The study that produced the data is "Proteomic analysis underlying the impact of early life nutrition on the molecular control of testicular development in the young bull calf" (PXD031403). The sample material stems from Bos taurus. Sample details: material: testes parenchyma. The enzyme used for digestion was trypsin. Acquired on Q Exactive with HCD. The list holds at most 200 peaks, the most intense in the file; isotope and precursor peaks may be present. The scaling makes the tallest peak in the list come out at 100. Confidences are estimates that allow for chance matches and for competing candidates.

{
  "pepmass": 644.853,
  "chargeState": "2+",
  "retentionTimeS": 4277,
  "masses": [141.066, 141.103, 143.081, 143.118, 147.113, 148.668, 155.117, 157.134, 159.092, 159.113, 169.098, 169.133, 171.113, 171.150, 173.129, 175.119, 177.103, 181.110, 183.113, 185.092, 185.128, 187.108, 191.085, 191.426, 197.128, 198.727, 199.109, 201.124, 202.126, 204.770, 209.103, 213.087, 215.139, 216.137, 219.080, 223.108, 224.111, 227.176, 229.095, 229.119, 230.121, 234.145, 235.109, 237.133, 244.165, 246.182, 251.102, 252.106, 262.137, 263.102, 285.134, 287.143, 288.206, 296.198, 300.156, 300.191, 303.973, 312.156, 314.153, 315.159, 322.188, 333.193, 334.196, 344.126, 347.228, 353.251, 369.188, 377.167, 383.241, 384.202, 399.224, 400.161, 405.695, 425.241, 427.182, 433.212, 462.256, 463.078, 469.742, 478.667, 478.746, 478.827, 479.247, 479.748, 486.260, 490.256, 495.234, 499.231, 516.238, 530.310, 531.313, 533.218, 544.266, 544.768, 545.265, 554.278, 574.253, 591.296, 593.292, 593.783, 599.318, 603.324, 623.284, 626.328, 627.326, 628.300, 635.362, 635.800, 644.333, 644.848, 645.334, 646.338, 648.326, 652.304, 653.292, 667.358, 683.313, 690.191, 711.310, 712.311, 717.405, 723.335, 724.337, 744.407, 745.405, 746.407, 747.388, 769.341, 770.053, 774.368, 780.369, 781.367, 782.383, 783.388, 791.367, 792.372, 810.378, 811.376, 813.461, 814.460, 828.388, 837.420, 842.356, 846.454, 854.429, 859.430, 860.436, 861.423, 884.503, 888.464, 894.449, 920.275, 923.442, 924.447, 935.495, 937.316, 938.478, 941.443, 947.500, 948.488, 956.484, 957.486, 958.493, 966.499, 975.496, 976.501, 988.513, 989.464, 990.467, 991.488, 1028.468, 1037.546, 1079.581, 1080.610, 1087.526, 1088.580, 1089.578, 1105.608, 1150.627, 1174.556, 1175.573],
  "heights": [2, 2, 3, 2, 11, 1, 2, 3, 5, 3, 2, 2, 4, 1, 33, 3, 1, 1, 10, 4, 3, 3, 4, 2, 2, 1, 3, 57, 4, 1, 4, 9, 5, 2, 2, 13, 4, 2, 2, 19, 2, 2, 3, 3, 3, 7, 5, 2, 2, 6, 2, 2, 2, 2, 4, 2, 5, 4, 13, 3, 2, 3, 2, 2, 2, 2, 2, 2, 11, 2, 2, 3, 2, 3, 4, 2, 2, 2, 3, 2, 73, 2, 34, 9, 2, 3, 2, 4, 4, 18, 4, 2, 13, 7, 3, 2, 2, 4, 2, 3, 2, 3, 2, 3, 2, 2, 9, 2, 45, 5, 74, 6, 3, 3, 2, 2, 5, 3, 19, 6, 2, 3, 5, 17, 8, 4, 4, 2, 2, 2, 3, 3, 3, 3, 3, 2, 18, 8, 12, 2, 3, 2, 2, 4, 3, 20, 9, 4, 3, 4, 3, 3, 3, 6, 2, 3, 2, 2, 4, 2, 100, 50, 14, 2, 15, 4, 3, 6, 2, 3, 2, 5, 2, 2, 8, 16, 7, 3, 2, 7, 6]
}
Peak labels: y1+ 147.113; a2+ 173.129; b2-H2O+ 183.113; b2+ 201.124; b2+ isotope 202.126; y2+ 262.137; b3-H2O+ 296.198; y3+ 377.167; y4+ 490.256; y5+ 603.324; p++ 644.848; y8+ 888.464; y9+ 975.496; y9+ isotope 976.501; y10+ 1088.580; y10+ isotope 1089.578
Likeliest peptide: TVISGDLLIDDK
P(correct): 99%
Modifications: none | Elemental formula: C56H97N13O21 | Monoisotopic mass: 1287.6922 Da | Explained intensity: 15% | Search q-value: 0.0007 | From protein: 5', 3'-nucleotidase, cytosolic (NT5C, G3X6X2) | Organism: Bos taurus